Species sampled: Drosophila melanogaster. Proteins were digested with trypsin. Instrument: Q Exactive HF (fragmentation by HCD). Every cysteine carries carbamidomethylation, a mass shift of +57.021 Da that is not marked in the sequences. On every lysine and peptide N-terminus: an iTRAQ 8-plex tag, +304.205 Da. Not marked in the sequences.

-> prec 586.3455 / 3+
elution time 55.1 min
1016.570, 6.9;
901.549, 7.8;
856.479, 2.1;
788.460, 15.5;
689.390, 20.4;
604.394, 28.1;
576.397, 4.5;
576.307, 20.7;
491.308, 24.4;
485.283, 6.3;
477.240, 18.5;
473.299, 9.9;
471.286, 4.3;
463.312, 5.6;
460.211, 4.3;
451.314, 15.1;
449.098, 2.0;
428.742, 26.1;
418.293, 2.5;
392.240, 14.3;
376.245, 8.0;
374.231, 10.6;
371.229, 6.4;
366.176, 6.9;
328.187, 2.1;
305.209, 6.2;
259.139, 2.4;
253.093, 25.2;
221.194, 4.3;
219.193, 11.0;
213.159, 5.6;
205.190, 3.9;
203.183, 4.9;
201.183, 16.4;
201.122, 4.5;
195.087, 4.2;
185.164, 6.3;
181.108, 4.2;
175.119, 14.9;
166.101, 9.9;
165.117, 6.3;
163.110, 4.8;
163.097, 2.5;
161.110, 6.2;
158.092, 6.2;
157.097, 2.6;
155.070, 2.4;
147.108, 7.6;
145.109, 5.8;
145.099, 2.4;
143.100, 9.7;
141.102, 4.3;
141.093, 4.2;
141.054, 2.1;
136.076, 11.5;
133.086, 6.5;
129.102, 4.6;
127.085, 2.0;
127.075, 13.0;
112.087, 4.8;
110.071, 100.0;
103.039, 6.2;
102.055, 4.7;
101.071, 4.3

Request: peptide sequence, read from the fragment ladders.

The 3+ precursor at m/z 586.3455 corresponds to a neutral mass of 1756.015 Da.

The y ions, taken from the C-terminus, build up from water plus a proton (19.018):
y1 175.119: +156.101 = R
y? 477.240: +302.121 = a gap (residues unknown)
y? 576.307: +99.067 = V
y? 689.390: +113.083 = L/I
y? 788.460: +99.070 = V
y? 901.549: +113.089 = L/I
y? 1016.570: +115.021 = D
The gap from the last y ion to the whole peptide (MH+) is 740.45, which corresponds to a gap (residues unknown)

b ladder as read from the N-terminus, with a proton (1.007) as the base:
b1 392.240: +391.233 = S with the terminal +304.21
b2 491.308: +99.068 = V
b3 604.394: +113.086 = L/I
b5 856.479: +252.085 = maybe D + H; order not shown

From b 604.394, y 1016.570 and the neutral mass: 137.07 = H

So far the sequence reads SVLHDLVLV<gap 302.121>R, with masses in place of the unread parts. L is written for L/I.

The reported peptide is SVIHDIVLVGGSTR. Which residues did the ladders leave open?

302.121 Da is GGST, whose residues add up to 302.123.
Its calculated mass is 1756.015 Da, and the precursor gives 1756.015.

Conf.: firm, 99%
Marked peaks: Imm-H 110.071, b3 604.394, b5^2 428.742, int(HD) 253.093, b2 491.308, y6 576.307, y7 689.390, y5 477.240, y8 788.460, y1 175.119, b1 392.240, b2-H2O 473.299, y9 901.549, y10 1016.570, int(IHD) 366.176, b4^2 371.229, int(VI-CO) 185.164, b6^2 485.283, y1-NH3 158.092, tag ion 305.209, int(VI) 213.159, a2 463.312, Imm-R-NH3 112.087, int(VG-CO) 129.102, a3 576.397, y5-NH3 460.211, int(VG) 157.097, y2-NH3 259.139, b5 856.479, int(DIV) 328.187